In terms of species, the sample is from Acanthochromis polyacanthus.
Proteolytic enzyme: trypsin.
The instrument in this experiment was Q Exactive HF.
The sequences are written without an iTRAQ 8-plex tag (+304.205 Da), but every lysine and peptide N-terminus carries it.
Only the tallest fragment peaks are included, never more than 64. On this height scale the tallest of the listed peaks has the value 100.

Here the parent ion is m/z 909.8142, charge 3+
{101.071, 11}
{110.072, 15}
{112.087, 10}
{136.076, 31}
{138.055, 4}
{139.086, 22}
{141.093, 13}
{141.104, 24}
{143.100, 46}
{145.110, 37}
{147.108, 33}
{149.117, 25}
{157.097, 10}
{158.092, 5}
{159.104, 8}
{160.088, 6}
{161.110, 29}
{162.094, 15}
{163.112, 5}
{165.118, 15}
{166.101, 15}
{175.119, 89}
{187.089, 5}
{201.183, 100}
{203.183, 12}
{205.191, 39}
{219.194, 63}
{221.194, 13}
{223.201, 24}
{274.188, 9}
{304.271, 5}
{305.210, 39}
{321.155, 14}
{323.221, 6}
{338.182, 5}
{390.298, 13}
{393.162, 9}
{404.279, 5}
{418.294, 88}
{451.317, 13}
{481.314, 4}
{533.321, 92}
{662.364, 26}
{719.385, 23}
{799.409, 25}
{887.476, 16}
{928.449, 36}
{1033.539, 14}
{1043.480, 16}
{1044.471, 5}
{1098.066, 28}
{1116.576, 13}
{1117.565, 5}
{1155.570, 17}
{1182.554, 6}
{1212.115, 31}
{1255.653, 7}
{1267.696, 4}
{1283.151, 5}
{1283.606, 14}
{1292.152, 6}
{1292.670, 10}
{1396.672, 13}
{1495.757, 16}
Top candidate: LDEGPATQVVLTRDEGLQYYR
Confidence: confident, 99%
Elemental formula: C113[13C]7H191N32[15N]O39 | Matched intensity: 48% | Bonds covered: 11 of 20 | Species: Acanthochromis polyacanthus | Precursor neutral mass: 2726.421 Da
Assignments:
  175.119 y_1
  338.182 y_2
  799.409 y_6
  928.449 y_7
  1043.480 y_8
  1033.539 y_18++
  1098.066 y_19++
  1155.570 y_20++
  418.294 b_1
  533.321 b_2
  662.364 b_3
  719.385 b_4
  887.476 b_6
  1116.576 b_8
  158.092 y_1-NH3
  321.155 y_2-NH3
  1182.554 y_9-NH3
  1283.606 y_10-NH3
  1396.672 y_11-NH3
  1495.757 y_12-NH3
  390.298 a_1
  101.071 immonium Q
  112.087 immonium R-NH3
  136.076 immonium Y
  305.210 intact tag